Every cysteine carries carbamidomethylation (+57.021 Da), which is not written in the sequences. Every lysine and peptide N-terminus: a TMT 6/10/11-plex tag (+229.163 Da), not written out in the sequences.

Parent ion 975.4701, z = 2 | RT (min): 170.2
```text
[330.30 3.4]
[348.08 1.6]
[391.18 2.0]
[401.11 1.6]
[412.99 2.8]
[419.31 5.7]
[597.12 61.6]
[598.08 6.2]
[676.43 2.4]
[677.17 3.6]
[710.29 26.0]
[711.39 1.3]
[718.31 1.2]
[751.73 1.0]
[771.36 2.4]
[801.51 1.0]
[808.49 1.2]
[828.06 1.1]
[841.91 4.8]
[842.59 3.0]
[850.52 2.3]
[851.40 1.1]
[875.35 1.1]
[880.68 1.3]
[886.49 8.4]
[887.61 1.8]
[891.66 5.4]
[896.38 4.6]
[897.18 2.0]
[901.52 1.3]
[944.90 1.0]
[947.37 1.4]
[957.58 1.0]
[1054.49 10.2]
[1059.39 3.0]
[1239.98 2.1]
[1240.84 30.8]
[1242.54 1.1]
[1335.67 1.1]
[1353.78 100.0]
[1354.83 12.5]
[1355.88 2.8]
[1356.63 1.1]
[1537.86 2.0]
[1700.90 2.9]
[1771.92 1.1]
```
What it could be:
- FLADSQYWLPSYAC, high
Formula: C89[13C]4H129N18[15N]O25S | Mass error: +1.2 ppm | Intensity explained: 82% | Taxon: Paratrimastix pyriformis | Cleavage: one end was not made by the enzyme
Fragment matches:
1353.78 → b9
597.12 → y5
1240.84 → b8
710.29 → y6
1354.83 → b9 13C
1054.49 → b7
598.08 → y5 13C
891.66 → b6
896.38 → y7
1059.39 → y8
1700.90 → b12
412.99 → y3
676.43 → b4
897.18 → y7 13C
1537.86 → b11
711.39 → y6 13C
1771.92 → b13
1335.67 → b9-H2O

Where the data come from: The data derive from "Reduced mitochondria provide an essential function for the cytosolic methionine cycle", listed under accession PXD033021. The specimen is from Paratrimastix pyriformis. The sample: material: cells; tmt channels: differential centrifugation subcellular fractions (LOPIT). Protein digestion was performed with trypsin. Fragmentation by CID; spectra measured on Orbitrap Fusion. Low-resolution MS/MS; allow 0.5 m/z on fragment masses.